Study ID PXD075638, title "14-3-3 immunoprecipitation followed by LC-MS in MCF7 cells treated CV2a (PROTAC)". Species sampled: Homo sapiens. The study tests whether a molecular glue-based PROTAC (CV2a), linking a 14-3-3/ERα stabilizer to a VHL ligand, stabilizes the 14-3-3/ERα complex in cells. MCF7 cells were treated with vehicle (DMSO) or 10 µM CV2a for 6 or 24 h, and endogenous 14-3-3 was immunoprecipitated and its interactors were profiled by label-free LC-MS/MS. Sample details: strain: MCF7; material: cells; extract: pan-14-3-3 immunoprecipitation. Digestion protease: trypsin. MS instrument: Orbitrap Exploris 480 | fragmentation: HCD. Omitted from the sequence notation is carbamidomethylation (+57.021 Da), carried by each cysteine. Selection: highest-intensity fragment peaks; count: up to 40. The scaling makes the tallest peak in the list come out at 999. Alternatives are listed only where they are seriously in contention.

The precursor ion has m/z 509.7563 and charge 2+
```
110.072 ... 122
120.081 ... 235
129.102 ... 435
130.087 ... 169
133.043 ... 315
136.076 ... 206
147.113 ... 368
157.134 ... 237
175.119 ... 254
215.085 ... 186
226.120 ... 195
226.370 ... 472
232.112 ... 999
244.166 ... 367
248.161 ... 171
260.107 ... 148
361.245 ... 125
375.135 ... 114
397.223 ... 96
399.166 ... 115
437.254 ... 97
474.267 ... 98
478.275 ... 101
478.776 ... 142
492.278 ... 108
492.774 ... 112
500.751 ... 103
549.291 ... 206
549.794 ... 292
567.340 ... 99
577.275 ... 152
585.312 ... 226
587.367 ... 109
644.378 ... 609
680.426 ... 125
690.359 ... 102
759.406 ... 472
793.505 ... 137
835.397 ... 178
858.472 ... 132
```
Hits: {"CVDPWLTK": "99%"}
Mods: only the fixed ones; Formula: C46H71N11O13S; Mass error: +2.6 ppm; Backbone bonds with an ion: 6 of 7; Source protein: E3 ubiquitin-protein ligase RNF13 (RNF13, O43567); Position in protein: 266-273; Precursor neutral mass: 1017.498 Da; Residues the ladder does not order: P4-W5
Matched peaks:
mz,ion
232.112,a2
644.378,y5
759.406,y6
129.102,y1-18
147.113,y1
133.043,a1
248.161,y2
130.087,y1-17
260.107,b2
858.472,y7
361.245,y3
399.166,DPW internal
375.135,b3
500.751,p-18^2+
397.223,PWL internal